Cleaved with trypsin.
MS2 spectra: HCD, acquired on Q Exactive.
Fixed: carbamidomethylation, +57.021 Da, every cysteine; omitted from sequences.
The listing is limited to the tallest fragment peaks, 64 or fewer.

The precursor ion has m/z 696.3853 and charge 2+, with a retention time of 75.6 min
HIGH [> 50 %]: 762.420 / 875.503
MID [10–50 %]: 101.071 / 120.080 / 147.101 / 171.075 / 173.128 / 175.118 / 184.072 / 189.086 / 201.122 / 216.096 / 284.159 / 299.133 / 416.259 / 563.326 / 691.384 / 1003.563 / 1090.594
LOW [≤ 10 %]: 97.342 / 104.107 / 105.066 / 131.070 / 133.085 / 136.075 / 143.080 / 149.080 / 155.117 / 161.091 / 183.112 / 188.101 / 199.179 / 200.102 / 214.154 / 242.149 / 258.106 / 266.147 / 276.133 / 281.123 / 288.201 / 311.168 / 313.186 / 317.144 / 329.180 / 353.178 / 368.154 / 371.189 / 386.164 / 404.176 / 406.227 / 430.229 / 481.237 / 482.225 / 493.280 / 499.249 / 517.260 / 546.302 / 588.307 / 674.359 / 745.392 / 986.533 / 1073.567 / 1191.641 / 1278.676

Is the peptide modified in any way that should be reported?
None.

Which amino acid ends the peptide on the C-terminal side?
Arginine, written R.

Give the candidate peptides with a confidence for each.
  LSTSQIAQFQIR [very high]

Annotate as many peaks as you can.
762.420  y6
875.503  y7
691.384  y5
563.326  y4
175.118  y1
1003.563  y8
1090.594  y9
101.071  Q immonium
216.096  internal SQ
284.159  b3-H2O
201.122  b2
171.075  internal ST-H2O
173.128  a2
120.080  F immonium
299.133  internal TSQ-H2O
189.086  internal ST
416.259  y3
1191.641  y10
288.201  y2
183.112  b2-H2O
317.144  internal TSQ
161.091  internal ST-CO
329.180  internal SQI
517.260  b5
371.189  b4-H2O
311.168  internal SQI-H2O
986.533  y8-NH3
404.176  internal STSQ
1278.676  y11
200.102  internal AQ
745.392  y6-NH3
276.133  internal QF
499.249  b5-H2O
242.149  internal QI
1073.567  y9-NH3
674.359  y5-NH3
188.101  internal SQ-CO
430.229  internal TSQI
313.186  internal QIA
546.302  y4-NH3
214.154  internal QI-CO

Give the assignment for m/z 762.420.
mz=762.420; ion=y6; description=the last 6 residues (AQFQIR), charge 1+